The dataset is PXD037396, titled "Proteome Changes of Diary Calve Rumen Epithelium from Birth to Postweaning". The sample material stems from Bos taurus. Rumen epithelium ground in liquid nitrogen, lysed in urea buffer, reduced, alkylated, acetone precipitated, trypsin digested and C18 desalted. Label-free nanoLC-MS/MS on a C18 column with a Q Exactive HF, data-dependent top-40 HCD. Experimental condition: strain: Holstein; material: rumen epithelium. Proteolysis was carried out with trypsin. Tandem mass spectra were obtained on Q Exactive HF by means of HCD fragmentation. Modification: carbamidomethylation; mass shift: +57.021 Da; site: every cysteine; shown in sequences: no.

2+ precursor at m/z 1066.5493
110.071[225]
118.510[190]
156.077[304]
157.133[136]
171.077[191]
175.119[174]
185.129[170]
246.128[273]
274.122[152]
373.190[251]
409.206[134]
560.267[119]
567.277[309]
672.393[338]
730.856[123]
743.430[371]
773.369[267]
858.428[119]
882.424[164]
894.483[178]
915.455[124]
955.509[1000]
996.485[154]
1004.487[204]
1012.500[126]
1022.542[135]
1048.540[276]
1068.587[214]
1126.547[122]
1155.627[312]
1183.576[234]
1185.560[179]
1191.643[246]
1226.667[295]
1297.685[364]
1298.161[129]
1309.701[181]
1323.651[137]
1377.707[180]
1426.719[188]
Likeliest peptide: AIETYQEAASLPDAPTDLVK - fairly high, 90%
Formula: C94H150N22O34
Monoisotopic mass: 2131.0685 Da
Mass error: +7.3 ppm
Matched intensity: 37%
Bonds covered: 8 of 19
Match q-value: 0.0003
Species: Bos taurus
Measured neutral mass: 2131.084 Da
Annotated peaks: y6 at 672.393, y7 at 743.430, y9 at 955.509, y10 at 1068.587, y11 at 1155.627, y12 at 1226.667, y13 at 1297.685, b2 at 185.129, b5-H2O at 560.267, a2 at 157.133